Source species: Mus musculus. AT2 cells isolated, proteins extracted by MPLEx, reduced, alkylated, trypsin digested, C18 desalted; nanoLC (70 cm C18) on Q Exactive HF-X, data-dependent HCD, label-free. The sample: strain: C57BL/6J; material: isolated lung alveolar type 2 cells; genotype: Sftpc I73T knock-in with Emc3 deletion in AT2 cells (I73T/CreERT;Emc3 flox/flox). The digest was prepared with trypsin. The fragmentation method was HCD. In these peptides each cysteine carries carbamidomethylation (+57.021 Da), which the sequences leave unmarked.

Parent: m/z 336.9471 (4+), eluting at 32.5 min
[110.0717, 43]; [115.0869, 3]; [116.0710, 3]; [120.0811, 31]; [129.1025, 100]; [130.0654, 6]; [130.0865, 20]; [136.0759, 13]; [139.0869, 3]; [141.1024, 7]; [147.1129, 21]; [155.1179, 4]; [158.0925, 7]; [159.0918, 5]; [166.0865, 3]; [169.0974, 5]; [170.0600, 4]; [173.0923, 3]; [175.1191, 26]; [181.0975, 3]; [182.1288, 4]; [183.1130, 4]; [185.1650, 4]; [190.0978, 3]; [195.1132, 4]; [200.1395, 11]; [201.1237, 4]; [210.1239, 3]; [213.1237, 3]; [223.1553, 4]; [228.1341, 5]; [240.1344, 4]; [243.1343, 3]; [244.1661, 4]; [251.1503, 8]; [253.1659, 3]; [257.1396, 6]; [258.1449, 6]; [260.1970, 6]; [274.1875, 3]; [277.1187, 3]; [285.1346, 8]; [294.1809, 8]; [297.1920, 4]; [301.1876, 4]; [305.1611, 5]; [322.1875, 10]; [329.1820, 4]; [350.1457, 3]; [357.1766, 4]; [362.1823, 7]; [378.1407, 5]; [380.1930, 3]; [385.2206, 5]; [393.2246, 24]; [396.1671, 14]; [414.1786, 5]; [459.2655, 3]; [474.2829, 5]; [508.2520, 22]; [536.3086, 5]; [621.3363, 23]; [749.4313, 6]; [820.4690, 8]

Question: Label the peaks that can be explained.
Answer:
175.1191	y1
322.1875	y2
393.2246	y3
508.2520	y4
621.3363	y5
749.4313	y6
820.4690	y7
459.2655	y8++
158.0925	y1-NH3
305.1611	y2-NH3
141.1024	b3-H2O++
297.1920	int PAK
329.1820	int KAE
120.0811	imm(F)

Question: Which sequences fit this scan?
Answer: VKAEPAKIDAFR, probability 99%